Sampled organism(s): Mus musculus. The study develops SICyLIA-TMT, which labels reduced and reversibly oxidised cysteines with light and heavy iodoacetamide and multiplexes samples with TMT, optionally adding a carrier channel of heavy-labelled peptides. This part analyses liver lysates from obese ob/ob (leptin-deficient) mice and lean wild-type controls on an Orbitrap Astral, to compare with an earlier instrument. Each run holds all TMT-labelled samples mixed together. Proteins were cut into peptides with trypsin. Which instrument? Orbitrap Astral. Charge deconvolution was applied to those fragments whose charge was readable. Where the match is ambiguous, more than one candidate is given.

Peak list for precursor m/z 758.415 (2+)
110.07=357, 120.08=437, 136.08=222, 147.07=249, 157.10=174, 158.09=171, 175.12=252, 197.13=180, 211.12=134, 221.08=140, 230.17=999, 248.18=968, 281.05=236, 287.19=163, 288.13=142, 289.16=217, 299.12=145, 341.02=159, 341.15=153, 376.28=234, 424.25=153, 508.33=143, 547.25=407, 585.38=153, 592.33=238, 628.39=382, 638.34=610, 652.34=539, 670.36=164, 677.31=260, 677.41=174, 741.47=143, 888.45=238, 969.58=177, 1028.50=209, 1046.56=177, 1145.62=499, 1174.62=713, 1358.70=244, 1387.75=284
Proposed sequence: [TMT6plex]-GILDILDEENR [near certain, 99%]
Elemental formula: C62[13C]4H111N16[15N]O23
Share of listed intensity explained: 27%
Source protein: Unconventional myosin-VI (Myo6, Q64331)
Taxon: Mus musculus
Measured neutral mass: 1514.815 Da
Termini: one end was not made by the enzyme
Order not fixed by the main ion series: I2-D4, L6-D7
Assignments: y1-17 (158.09), y1 (175.12), tag ion (230.17), b1 (287.19), y2 (289.16), y4 (547.25), b4 (628.39), b5 (741.47), y7 (888.45), b7 (969.58)